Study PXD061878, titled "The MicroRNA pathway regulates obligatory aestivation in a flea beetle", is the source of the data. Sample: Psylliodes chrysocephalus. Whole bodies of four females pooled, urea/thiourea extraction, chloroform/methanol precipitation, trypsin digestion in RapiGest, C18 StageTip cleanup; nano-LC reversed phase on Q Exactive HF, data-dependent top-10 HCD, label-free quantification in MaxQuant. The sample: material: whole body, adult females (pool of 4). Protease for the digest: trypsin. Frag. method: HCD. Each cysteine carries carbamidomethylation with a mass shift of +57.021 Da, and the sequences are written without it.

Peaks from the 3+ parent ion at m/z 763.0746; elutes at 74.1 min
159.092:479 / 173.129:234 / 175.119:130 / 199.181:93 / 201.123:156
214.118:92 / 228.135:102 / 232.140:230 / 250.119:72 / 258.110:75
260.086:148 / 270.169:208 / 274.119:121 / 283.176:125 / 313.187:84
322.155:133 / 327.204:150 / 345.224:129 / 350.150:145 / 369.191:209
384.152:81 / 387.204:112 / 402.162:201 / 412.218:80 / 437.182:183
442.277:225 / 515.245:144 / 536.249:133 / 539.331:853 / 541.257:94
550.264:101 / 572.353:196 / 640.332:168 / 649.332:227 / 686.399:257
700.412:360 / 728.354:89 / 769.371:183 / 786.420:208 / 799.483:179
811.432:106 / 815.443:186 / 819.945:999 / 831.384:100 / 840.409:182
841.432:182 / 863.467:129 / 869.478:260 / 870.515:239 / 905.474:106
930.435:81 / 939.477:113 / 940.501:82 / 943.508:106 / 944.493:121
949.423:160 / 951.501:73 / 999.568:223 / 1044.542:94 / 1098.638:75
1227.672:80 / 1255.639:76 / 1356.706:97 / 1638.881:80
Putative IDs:
  ISWYVPGKEEVEAVQNLLGR: 0.99
Modifications: none
Elemental formula: C104H163N27O31
Theoretical neutral mass: 2286.2008 Da
Precursor mass error: +0.5 ppm
Matched intensity: 55%
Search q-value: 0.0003
Protein match: Proteasome activator complex subunit 4 (PSYICH_LOCUS8718, A0A9P0D161)
Order not fixed by the main ion series: I1-S2, P6-K8, N16-L17
Annotated peaks:
- 159.09: imm(W)
- 173.13: a(2)
- 175.12: y(1)
- 201.12: b(2)
- 228.14: internal-VQ
- 232.14: y(2)
- 274.12: internal-SW
- 283.18: internal-PGK
- 322.16: internal-WY-CO
- 345.22: y(3)
- 350.15: internal-WY
- 369.19: b(3)-H2O
- 387.20: b(3)
- 412.22: internal-PGKE
- 437.18: internal-SWY
- 536.25: internal-SWYV
- 550.26: b(4)
- 572.35: y(5)
- 640.33: internal-PGKEEV
- 649.33: b(5)
- 700.41: y(6)
- 799.48: y(7)
- 811.43: y(15)-NH3^2+
- 819.95: y(15)^2+
- 869.48: y(16)^2+
- 870.52: y(8)
- 999.57: y(9)
- 1098.64: y(10)
- 1227.67: y(11)
- 1356.71: y(12)
- 1638.88: y(15)